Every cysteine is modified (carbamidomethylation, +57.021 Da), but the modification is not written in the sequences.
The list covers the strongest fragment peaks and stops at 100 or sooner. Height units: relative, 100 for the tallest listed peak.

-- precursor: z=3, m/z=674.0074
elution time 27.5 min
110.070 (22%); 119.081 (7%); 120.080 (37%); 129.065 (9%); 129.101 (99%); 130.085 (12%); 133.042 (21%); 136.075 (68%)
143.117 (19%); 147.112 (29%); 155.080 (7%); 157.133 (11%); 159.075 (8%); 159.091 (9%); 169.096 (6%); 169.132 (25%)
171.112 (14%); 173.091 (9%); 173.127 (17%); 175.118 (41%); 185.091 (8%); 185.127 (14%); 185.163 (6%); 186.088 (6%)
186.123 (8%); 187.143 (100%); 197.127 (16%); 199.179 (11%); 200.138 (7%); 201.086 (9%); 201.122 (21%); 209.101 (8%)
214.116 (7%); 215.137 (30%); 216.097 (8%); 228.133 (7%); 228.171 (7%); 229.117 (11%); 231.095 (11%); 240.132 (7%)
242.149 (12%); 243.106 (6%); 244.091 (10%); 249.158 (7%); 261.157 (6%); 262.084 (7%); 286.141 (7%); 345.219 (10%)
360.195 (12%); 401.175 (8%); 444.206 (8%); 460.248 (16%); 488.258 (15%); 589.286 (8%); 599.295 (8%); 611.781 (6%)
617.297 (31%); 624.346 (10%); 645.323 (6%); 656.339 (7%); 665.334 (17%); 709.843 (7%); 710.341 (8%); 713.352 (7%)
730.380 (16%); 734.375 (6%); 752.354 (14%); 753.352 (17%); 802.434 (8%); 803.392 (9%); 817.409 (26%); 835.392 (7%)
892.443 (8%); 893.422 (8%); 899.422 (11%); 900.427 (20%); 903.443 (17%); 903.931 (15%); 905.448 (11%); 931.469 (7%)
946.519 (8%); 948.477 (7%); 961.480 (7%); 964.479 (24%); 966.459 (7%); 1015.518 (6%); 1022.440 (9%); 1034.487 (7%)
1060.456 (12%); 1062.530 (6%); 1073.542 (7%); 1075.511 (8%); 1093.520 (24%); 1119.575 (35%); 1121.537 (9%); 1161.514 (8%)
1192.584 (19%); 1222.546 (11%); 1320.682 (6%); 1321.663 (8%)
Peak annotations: [(175.12, "y1+ +R"), (360.20, "y3+ +GQ"), (488.26, "y4+ +Q"), (617.30, "y5+ +E"), (730.38, "y6+ +I"), (817.41, "y7+ +S"), (964.48, "y8+ +F"), (1093.52, "y9+ +E"), (1192.58, "y10+ +V"), (1320.68, "y11+ +K"), (903.44, "y15++"), (215.14, "b2+ +TL"), (713.35, "y6-NH3+"), (1075.51, "y9-H2O+"), (197.13, "b2-H2O+"), (187.14, "a2+"), (120.08, "imm(F)")]
Best match: TLNENQKVEFSIEQGQR
Probability correct: 99%
Chemical formula: C85H138N26O31
Theoretical neutral mass: 2019.0021 Da
Mass error: -0.9 ppm
Cleavages seen: 11 of 16
Order not fixed by the main ion series: T1-L2, N3-Q6, G15-Q16

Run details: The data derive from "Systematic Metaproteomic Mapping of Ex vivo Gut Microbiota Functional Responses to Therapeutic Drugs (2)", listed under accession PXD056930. Conditions of this sample: organism: human gut metagenome; material: feces (ex vivo cultured gut microbiota). The protease used was trypsin. Instrument: Orbitrap Exploris 480 (fragmentation by HCD).